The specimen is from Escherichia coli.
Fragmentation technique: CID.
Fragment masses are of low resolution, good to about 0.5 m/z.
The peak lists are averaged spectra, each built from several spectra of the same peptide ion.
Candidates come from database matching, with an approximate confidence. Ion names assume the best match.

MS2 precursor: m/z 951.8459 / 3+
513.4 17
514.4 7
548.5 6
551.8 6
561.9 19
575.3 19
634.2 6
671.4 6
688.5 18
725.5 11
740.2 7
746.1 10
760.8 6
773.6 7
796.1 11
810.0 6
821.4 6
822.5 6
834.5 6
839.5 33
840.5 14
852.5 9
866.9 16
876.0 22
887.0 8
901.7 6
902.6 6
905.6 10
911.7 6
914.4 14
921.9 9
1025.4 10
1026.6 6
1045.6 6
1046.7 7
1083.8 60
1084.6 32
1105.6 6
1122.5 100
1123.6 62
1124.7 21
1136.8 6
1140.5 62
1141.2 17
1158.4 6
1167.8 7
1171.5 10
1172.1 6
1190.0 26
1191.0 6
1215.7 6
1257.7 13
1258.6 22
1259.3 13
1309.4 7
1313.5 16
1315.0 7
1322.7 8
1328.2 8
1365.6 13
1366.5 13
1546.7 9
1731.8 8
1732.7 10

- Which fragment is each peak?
  513.4 (y4), 725.5 (y6), 839.5 (y7), 1025.4 (y9), 1122.5 (y10), 561.9 (y10++), 1365.6 (y12), 740.2 (y13++), 1083.8 (y19++), 1140.5 (y20++), 1190.0 (y21++), 1258.6 (y22++), 914.4 (y24+++), 575.3 (b5), 1045.6 (b9), 551.8 (b10++), 1215.7 (b11), 773.6 (b14++), 1731.8 (b15), 866.9 (b15++), 1171.5 (b21++), 821.4 (y7-H2O), 1105.6 (y10-NH3), 1313.5 (y23-H2O++), 671.4 (b6-NH3), 688.5 (b6 or b12++), 514.4 (y4 13C), 840.5 (y7 13C), 1026.6 (y9 13C), 1123.6 (y10 13C), 1366.5 (y12 13C), 1732.7 (b15 13C)

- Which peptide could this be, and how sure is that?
  LPQHVLPLFGLC[Carbamidomethyl]LGWPADNPDLKPR
Match probability: 99%